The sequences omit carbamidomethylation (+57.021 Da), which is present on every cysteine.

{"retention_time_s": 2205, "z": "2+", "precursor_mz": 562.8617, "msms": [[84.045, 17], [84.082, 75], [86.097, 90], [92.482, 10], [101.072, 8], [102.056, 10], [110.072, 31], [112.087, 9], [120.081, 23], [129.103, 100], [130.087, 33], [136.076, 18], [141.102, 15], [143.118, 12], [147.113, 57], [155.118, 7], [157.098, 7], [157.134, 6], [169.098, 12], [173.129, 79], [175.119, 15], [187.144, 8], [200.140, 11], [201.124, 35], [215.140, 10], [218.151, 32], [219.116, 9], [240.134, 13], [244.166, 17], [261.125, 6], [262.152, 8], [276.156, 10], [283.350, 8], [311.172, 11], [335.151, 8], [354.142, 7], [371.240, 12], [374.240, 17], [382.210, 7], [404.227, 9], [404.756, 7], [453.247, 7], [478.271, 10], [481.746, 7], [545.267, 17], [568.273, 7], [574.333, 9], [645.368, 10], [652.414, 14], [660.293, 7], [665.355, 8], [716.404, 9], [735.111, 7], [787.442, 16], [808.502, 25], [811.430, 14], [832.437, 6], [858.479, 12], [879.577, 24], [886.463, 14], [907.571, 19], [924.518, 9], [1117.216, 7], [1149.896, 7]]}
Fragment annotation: 147.113 y1+ +K | 218.151 y2+ +A | 374.240 y4+ +GV | 215.140 b2+ +TL | 371.240 b3+ +R | 652.414 b6+ +PAL | 808.502 b8+ +VG | 404.756 b8++ | 907.571 b9+ +V | 129.103 y1-H2O+ | 130.087 y1-NH3+ | 200.140 y2-H2O+ | 201.124 y2-NH3+ | 187.144 a2+ | 879.577 a9+ | 84.082 Imm-K-NH3 | 86.097 Imm-L/I | 112.087 Imm-R-NH3
Sequence: TLRPALVGVAK
Match confidence: 0.99
Mods: none | Calculated mass: 1123.7077 Da | Intensity explained: 51% | Protein's organism: Dicentrarchus labrax | Observed mass: 1123.709 Da

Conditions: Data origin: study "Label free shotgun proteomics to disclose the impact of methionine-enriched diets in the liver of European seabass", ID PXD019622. The material is from Dicentrarchus labrax. Sample details: material: liver; time: 85 days of feeding. Digested with trypsin. Spectra were acquired on Q Exactive.